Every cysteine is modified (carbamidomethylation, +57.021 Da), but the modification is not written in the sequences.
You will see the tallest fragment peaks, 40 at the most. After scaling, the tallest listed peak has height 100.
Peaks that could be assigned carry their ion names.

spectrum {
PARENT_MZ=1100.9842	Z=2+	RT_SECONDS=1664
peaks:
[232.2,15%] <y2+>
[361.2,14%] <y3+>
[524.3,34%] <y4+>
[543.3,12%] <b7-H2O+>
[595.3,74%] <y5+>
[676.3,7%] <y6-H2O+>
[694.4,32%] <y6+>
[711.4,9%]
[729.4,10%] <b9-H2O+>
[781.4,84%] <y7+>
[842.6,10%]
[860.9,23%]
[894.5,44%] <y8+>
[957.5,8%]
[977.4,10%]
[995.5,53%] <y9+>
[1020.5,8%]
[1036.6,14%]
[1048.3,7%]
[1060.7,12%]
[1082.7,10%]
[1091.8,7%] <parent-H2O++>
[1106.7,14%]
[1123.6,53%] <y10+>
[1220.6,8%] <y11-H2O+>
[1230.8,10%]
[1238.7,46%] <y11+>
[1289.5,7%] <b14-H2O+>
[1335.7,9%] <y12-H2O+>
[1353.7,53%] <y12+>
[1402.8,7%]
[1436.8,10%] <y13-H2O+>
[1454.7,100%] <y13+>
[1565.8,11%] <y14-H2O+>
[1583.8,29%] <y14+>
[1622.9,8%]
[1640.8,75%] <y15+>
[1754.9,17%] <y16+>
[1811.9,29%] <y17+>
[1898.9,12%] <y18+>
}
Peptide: ASGSSGNGETDDQTLSVAYEGR (very strong, 99%)
Modified residues: none
Calculated monoisotopic mass: 2199.9516 Da
Precursor error: +1.0 ppm
Intensity explained: 85%
Precursor neutral mass: 2199.954 Da
Order not fixed by the main ion series: A1-S4, G21-R22

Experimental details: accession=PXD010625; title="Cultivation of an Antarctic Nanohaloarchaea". Conditions of this sample: run type: fraction series; organism: Candidatus Nanohaloarchaeum antarcticus with Halorubrum lacusprofundi (enrichment co-culture); material: cells (whole cell protein extract); extract: SDS-PAGE gel slice, in-gel trypsin digest; fraction: gel slice 95-175 kDa. Digestion: trypsin. Mass spectrometer: Orbitrap Fusion Lumos. Fragment m/z values are accurate only to about 0.5.